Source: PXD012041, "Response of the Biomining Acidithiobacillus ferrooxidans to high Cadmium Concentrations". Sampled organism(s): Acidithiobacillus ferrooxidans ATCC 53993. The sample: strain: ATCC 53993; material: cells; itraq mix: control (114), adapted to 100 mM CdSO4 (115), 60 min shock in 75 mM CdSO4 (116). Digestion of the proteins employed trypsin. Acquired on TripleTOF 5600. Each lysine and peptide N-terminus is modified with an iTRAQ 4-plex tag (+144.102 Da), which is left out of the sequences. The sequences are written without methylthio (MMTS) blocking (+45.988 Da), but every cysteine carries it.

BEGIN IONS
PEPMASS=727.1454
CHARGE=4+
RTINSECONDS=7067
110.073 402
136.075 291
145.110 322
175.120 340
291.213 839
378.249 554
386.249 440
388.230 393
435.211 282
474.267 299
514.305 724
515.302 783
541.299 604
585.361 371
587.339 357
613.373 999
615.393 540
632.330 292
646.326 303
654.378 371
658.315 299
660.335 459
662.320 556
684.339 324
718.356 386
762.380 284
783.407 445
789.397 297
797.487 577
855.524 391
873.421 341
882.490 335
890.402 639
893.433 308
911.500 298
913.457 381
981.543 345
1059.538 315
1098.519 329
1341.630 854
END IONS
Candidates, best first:
1) AVPVREDM[Oxidation]APDLNEQVVVELYSK 60%
Matched peaks:
136.075	immonium Y
145.110	intact tag
291.213	y1
378.249	y2
541.299	y3
654.378	y4
662.320	b11-18^2
882.490	y6
911.500	b7
913.457	b15^2
1341.630	b11